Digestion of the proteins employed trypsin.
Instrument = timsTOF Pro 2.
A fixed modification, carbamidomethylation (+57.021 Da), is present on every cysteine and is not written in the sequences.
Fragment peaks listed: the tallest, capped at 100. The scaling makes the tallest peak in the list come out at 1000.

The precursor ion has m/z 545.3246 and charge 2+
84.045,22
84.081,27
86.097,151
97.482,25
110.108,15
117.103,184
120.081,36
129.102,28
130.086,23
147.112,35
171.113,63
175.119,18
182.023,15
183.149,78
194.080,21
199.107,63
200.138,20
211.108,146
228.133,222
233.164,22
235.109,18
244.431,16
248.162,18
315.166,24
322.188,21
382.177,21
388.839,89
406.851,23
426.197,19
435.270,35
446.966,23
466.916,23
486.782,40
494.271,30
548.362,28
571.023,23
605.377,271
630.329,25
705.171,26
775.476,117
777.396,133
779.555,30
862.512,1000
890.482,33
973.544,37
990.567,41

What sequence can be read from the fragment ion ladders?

Since the precursor at m/z 545.3246 has charge 2+, its neutral mass is 1088.635 Da.

Beginning at water plus a proton (19.018), read the y ions from the C-terminus:
y1 175.119: +156.101 = R
y2 322.188: +147.069 = F
y3 435.270: +113.082 = L/I
y4 548.362: +113.092 = L/I
y5 605.377: +57.015 = G
y7 775.476: +170.099 = possibly A + V, or G + L/I (order not shown)
y8 862.512: +87.036 = S
y9 990.567: +128.055 = Q
Going from the last y ion to the whole peptide (MH+): 99.07 = V

Reading from the N-terminal end, the b series starts at a proton (1.007):
b2 228.133: +227.126 = possibly A + R, or L/I + N, or Q + V (order not shown)
b3 315.166: +87.033 = S

So far the sequence reads VQS[170.099 Da]GLLFR, with masses in place of the unread parts. Leu and Ile weigh the same, so both are written L.

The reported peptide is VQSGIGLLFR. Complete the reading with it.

The gap of 170.099 is GI, calculated 170.106.
Its calculated mass is 1088.634 Da, and the precursor gives 1088.635.

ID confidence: 0.99
Fragment matches: 84.045 immonium Q-NH3; 86.097 immonium L/I; 120.081 immonium F; 171.113 int GI; 175.119 y1; 200.138 a2; 211.108 b2-NH3; 228.133 b2; 315.166 b3; 322.188 y2; 435.270 y3; 486.782 y9-H2O^2; 548.362 y4; 605.377 y5; 775.476 y7; 862.512 y8; 973.544 y9-NH3; 990.567 y9